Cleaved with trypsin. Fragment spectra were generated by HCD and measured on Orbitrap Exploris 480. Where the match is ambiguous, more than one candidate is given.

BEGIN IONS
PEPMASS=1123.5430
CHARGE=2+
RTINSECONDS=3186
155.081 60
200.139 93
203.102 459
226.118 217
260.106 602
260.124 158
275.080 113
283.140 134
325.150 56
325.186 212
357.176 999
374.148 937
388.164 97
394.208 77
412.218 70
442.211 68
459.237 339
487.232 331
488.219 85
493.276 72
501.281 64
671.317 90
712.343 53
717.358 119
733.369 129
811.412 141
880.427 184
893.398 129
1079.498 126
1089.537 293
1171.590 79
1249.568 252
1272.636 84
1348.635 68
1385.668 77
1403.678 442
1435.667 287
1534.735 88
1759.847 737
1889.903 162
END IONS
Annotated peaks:
m/z 155.08: int. PG
m/z 203.10: y2+
m/z 226.12: int. PQ
m/z 260.11: b2+
m/z 260.12: y3+
m/z 275.08: int. C[Carbamidomethyl]N
m/z 325.19: int. NIP
m/z 357.18: y4+
m/z 374.15: b3+
m/z 388.16: int. C[Carbamidomethyl]NI
m/z 412.22: int. PQVS
m/z 459.24: a4+
m/z 487.23: b4+
m/z 488.22: y5+
m/z 501.28: int. PFQK
m/z 671.32: int. PQVSVC[Carbamidomethyl]
m/z 712.34: b6+
m/z 717.36: y7+
m/z 733.37: int. PFQKTM
m/z 811.41: b7+
m/z 880.43: y16++
m/z 1089.54: y10+
m/z 1249.57: y11+
m/z 1348.64: y12+
m/z 1435.67: y13+
m/z 1534.74: y14+
m/z 1759.85: y16+
m/z 1889.90: b16+
First choice: VC[Carbamidomethyl]NIPQVSVC[Carbamidomethyl]PFQKTMPGPS
ID confidence: 0.99
Molecular formula: C97H156N26O29S3
Monoisotopic mass: 2245.0694 Da
Error: +0.9 ppm
Bonds covered: 13 of 19
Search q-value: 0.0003
Residues the ladder does not order: V1-C2, P5-Q6, P11-Q13, K14-T15, P19-S20